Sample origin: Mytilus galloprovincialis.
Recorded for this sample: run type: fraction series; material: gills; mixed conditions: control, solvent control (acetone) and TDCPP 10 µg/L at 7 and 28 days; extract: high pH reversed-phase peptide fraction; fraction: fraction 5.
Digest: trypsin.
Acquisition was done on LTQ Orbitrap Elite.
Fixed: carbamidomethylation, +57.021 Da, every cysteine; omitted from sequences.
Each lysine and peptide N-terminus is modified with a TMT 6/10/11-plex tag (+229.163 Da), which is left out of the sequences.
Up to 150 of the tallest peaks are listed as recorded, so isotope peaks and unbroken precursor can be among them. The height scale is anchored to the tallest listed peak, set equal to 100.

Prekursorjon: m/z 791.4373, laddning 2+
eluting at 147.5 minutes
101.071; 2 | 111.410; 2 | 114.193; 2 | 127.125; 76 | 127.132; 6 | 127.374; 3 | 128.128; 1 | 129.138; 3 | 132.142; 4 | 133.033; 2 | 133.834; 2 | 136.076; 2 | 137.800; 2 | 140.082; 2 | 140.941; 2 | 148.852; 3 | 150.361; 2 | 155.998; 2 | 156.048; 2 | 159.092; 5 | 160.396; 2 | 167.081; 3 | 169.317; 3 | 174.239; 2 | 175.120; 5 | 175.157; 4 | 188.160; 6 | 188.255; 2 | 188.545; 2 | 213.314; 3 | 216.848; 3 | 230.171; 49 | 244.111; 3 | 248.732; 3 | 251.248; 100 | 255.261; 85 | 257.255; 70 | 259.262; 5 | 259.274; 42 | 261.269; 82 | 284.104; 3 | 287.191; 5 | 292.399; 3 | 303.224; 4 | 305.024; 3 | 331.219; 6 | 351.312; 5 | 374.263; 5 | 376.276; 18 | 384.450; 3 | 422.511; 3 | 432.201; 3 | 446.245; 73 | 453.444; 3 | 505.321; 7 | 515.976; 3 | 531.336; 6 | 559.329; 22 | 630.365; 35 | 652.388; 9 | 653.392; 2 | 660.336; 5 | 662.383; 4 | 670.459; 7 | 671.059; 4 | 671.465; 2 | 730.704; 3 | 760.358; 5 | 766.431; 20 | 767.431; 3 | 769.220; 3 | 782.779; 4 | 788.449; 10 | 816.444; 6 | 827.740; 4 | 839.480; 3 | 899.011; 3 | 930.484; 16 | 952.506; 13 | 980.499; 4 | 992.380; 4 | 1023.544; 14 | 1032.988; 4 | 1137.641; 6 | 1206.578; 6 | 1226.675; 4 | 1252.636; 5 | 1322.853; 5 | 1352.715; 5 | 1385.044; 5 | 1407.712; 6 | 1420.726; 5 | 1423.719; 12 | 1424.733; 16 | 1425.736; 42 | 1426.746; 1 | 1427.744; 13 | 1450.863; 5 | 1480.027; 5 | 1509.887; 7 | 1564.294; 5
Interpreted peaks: y1 +K at 376.276 | y2 +E at 505.321 | y3 +F at 652.388 | y4 +N at 766.431 | y5 +W at 952.506 | y6 +A at 1023.544 | b1 +T at 331.219 | b2 +D at 446.245 | b3 +I at 559.329 | b4 +A at 630.365 | b5 +W at 816.444 | b6 +N at 930.484 | a1 at 303.224 | a3 at 531.336 | a5 at 788.449 | imm. W at 159.092 | cleaved tag at 230.171 | reporter at 127.125 | reporter at 127.132 | reporter at 128.128 | reporter at 129.138 | y3 M+1 at 653.392 | y4 M+1 at 767.431
Peptide: TDIAWNFEK, probability 0.99
Mods: only the fixed ones
Monoisotopic mass: 1580.8604 Da
Explained intensity: 36%
Bond coverage: 8 of 8